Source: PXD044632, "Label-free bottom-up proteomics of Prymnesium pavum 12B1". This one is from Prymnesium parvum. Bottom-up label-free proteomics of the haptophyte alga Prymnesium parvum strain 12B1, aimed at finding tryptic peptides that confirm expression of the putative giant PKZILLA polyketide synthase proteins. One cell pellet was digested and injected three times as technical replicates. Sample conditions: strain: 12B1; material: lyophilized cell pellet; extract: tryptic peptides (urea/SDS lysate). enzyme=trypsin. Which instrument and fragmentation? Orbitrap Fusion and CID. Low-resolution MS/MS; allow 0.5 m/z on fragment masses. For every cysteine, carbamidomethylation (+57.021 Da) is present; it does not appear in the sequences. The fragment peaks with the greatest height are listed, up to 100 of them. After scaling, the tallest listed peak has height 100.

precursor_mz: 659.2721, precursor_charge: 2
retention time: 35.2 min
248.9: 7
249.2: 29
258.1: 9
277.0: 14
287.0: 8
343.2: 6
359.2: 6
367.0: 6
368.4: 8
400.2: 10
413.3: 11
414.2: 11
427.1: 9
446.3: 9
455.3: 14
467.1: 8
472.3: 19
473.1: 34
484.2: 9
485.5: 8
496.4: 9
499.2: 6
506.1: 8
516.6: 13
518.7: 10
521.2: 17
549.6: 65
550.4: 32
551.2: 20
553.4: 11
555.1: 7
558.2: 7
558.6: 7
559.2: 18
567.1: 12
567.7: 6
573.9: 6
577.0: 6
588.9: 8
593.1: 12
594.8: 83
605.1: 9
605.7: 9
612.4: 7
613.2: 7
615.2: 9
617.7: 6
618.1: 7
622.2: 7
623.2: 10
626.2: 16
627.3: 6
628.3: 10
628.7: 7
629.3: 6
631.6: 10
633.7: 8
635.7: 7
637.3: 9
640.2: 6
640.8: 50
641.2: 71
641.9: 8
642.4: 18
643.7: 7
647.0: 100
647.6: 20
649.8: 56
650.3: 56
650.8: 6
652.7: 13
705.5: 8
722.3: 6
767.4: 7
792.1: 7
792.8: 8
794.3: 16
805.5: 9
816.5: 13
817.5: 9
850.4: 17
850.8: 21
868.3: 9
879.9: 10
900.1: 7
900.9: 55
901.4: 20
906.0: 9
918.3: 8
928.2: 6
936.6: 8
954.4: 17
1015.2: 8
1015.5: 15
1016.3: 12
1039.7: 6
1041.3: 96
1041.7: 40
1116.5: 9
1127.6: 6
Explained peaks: 1041.3 y10; 650.3 p-H2O^2; 249.2 a2; 954.4 y9; 521.2 y10^2; 794.3 y8; 277.0 b2; 506.1 b4-H2O; 767.4 b7
Possible sequences: {"YISCGADGTMDK": 0.90}
Chemical formula: C53H84N14O21S2; Mass error: -6.1 ppm; Share of listed intensity explained: 16%; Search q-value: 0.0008